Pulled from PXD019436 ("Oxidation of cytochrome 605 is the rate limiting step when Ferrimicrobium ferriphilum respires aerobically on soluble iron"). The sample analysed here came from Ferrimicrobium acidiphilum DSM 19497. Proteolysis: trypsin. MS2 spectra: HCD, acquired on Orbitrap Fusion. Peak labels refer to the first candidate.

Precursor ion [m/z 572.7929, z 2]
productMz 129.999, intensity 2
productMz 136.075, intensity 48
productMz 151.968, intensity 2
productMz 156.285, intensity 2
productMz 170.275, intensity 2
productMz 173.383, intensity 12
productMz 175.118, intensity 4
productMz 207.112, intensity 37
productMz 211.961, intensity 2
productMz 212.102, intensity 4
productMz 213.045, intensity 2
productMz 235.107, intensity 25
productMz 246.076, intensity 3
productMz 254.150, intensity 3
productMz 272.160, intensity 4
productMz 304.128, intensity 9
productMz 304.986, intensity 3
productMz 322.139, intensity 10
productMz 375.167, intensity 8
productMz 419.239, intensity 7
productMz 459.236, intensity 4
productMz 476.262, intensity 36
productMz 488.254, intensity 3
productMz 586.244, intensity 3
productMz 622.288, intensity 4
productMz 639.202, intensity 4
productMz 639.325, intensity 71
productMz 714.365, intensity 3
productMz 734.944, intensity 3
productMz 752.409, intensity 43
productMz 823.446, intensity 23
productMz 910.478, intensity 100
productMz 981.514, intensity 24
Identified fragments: 136.08 (immonium Y) | 175.12 (y1+) | 207.11 (a2+) | 235.11 (b2+) | 254.15 (int(SAL-H2O)) | 272.16 (int(SAL)) | 304.13 (b3-H2O+) | 322.14 (b3+) | 375.17 (b4-H2O+) | 419.24 (y3+) | 459.24 (y4-NH3+) | 476.26 (y4+) | 488.25 (b5-H2O+) | 639.33 (y5+) | 752.41 (y6+) | 823.45 (y7+) | 910.48 (y8+) | 981.51 (y9+)
Putative peptide: YASALYGPFR (99%)
Formula: C55H77N13O14; Monoisotopic mass: 1143.5713 Da; Precursor mass error: -0.0 ppm; Matched intensity: 90%; Cleavages seen: 8 of 9; Measured neutral mass: 1143.571 Da; Order not shown by the fragments: P8-F9